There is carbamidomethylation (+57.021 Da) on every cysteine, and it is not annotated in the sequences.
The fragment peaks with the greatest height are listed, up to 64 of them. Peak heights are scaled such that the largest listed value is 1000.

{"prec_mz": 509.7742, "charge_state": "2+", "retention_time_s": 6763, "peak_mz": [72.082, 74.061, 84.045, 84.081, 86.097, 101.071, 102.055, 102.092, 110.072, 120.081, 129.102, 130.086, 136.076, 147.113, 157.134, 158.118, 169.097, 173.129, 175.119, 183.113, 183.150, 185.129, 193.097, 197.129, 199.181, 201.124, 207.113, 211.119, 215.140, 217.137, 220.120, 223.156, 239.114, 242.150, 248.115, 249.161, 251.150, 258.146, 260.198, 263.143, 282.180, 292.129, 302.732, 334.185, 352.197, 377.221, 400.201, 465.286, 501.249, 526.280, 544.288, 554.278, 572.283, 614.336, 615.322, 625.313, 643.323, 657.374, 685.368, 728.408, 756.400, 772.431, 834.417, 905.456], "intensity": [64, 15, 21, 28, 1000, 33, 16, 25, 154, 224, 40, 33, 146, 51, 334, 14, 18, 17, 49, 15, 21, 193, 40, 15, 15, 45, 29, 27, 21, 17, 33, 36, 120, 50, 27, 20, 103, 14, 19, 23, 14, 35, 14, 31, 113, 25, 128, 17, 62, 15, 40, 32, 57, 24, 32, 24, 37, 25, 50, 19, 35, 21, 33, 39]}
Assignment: IAGYITHLM
Probability: 0.99
Modified residues: none
Calculated monoisotopic mass: 1017.5317 Da
Share of listed intensity explained: 68%
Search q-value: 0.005
Protein match: Small ribosomal subunit protein eS17 (rps-17, O01692)
Species: Caenorhabditis elegans
Ions assigned: 86.097: imm L/I, 157.134: a2, 185.129: b2, 110.072: imm H, 136.076: imm Y, 400.201: y3, 239.114: TH internal, 352.197: ITH internal, 251.150: HL internal, 501.249: y4, 242.150: b3, 905.456: y8, 223.156: HL-CO internal, 292.129: AGY internal, 756.400: b7, 834.417: y7, 334.185: ITH-H2O internal, 211.119: TH-CO internal, 614.336: y5, 263.143: y2, 215.140: IT internal, 728.408: a7, 465.286: ITHL internal, 197.129: IT-H2O internal, 74.061: imm T

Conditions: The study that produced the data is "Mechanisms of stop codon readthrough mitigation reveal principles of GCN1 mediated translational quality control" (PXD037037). The study's record names Caenorhabditis elegans and Homo sapiens. The sample was digested using trypsin. How were the spectra acquired? On Q Exactive HF, using HCD.